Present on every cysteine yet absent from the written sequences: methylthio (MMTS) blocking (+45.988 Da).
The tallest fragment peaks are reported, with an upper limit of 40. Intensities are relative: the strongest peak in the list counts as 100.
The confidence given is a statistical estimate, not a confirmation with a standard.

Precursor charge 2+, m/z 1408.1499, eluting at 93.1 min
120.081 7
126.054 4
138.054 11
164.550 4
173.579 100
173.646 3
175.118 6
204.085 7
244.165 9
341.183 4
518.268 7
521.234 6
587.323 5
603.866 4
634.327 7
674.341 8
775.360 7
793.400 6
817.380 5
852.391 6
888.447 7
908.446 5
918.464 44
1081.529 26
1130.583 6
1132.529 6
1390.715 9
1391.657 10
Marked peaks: y2+ +PK (244.17); y6+ (674.34); y8+ +PF (918.46); y9+ +Y (1081.53); b8+ (852.39); y3-NH3+ (341.18); imm(F) (120.08)
Candidate: SLSTFMNAMTASDYTIYPFSTQNPK - probable, 90%
Molecular formula: C125H187N29O41S2
Precursor error: -1.0 ppm
Matched intensity: 31%
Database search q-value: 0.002
Protein: Presequence protease, mitochondrial (Pitrm1, Q8K411)
Residues: 130-154

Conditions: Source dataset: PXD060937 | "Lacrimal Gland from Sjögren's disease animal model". Organism(s): Mus musculus. The sample: material: lacrimal gland; strain: BALB/c; health: healthy control; time: 38 weeks of age; extract: urea lysate, S-Trap tryptic digest. The proteins were cleaved with trypsin. The measurements used Orbitrap Fusion ETD as the mass spectrometer and HCD for fragmentation.